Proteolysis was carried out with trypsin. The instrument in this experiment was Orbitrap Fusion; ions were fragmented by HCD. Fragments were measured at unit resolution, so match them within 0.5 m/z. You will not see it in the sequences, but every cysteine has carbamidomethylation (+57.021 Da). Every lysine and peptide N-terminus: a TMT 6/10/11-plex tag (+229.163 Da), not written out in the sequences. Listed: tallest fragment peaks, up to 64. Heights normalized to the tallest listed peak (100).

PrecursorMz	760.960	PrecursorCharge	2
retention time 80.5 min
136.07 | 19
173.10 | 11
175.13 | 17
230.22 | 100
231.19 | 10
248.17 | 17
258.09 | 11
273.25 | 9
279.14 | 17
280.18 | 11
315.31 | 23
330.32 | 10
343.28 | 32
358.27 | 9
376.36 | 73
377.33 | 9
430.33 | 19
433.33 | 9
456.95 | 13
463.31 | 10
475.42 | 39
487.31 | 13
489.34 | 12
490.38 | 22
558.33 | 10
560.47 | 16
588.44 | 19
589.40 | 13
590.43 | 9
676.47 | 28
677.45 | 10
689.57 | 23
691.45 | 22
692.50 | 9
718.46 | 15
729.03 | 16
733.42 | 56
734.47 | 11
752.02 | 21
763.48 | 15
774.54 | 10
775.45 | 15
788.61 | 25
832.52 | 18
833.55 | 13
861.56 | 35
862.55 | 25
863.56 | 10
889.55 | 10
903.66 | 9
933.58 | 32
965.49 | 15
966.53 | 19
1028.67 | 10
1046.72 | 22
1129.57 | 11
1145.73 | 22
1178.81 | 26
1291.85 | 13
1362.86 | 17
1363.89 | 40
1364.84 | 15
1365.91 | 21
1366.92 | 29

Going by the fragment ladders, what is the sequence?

With a charge of 2+, the precursor at m/z 760.960 amounts to 1519.905 Da as a neutral molecule.

y ladder as read from the C-terminus, with water plus a proton (19.018) as the base:
y1 376.36: +357.34 = K(+229.16)
y2 475.42: +99.06 = V
y3 588.44: +113.02 = L/I
y4 689.57: +101.13 = T
y5 788.61: +99.04 = V
y6 903.66: +115.05 = D
y? 1178.81: +275.15 = a gap consistent with C(+57.02) + D, or F + Q, or M(+15.99) + Q
Gap between the last y ion and the whole peptide (MH+): 342.10 = L/I with the terminal +229.16

b series read N-terminus first; origin at a proton (1.007):
b1 343.28: +342.27 = L/I with the terminal +229.16
b2 430.33: +87.05 = S
b3 487.31: +56.98 = G
b5 733.42: +246.11 = a gap consistent with D + M, or F + V, or M(+15.99) + V
b6 832.52: +99.10 = V
b7 933.58: +101.06 = T
b8 1046.72: +113.14 = L/I
b9 1145.73: +99.01 = V
From the last b ion to the whole peptide (MH+, less water): 357.17 = K(+229.16)

Joining the ladders at b 487.31 and y 903.66: 130.95 = M

Matched peptide: LSGMDVTIVK. Calculated mass: 1519.905 Da. Telling L from I takes more than these masses.

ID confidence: 99%
Interpreted peaks: {"315.31": "a1", "343.28": "b1", "358.27": "y1-H2O", "376.36": "y1", "377.33": "y1 13C", "430.33": "b2", "475.42": "y2", "487.31": "b3", "588.44": "y3", "689.57": "y4", "733.42": "b5", "734.47": "b5 13C", "752.02": "precursor-H2O 2+", "788.61": "y5", "832.52": "b6", "903.66": "y6", "933.58": "b7", "1028.67": "b8-H2O", "1046.72": "b8", "1145.73": "b9", "1178.81": "y9"}